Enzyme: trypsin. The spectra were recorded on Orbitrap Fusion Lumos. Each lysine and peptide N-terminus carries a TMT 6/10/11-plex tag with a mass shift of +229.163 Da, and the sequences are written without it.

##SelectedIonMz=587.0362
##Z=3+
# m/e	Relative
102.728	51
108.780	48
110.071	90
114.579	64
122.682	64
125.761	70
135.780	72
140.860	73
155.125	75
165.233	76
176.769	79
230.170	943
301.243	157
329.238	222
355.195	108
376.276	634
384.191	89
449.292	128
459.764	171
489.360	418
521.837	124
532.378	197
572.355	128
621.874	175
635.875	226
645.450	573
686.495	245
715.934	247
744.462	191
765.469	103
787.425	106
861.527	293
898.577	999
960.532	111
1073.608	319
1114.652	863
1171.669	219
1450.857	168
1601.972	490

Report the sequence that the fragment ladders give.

The neutral mass is 1758.087 Da for the 3+ precursor at m/z 587.0362.

y series, reading in from the C-terminus, initial value water plus a proton (19.018):
y1 376.276: +357.258 = K(+229.16)
y2 489.360: +113.084 = L/I
y ion 645.450: +156.090 = a gap that could be R, or G + V
y ion 861.527: +216.077 = a gap that could be C + L/I, or D + T, or E + S
y ion 1073.608: +212.081 = a gap that could be D + P
The whole peptide (MH+) lies 685.49 above the last y ion, matching a gap that could be K(+229.16) + V, after taking off the terminal +229.16

b ions: N-terminus first, starting mass one proton (1.007):
b1 329.238: +328.231 = V with the terminal +229.16
b2 686.495: +357.257 = K(+229.16)
b4 898.577: +212.082 = a gap that could be D + P
b6 1114.652: +216.075 = a gap that could be C + L/I, or D + T, or E + S
b7 1171.669: +57.017 = G
Subtracting water and the last b ion from MH+: 569.41 = a gap of unknown composition

Given the precursor mass, the b ion at 1171.669 and the y ion at 489.360 break bonds that are 99.07 apart: V

Sequence with mass gaps: VK<gap 212.082><gap 216.075>GVLK. Read L as L or I.

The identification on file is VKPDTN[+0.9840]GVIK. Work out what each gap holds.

212.082: PD, 212.080 by calculation
216.075: TN[+0.9840], 216.075 by calculation
Total: 1758.086 Da calculated, 1758.087 Da from the precursor.

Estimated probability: 0.99
Peaks accounted for: y1 = 376.276, y2 = 489.360, y4 = 645.450, y6 = 861.527, y8 = 1073.608, y9²⁺ = 715.934, b1 = 329.238, b2 = 686.495, b4 = 898.577, b6 = 1114.652, b7 = 1171.669, b8²⁺ = 635.875, a1 = 301.243, whole tag = 230.170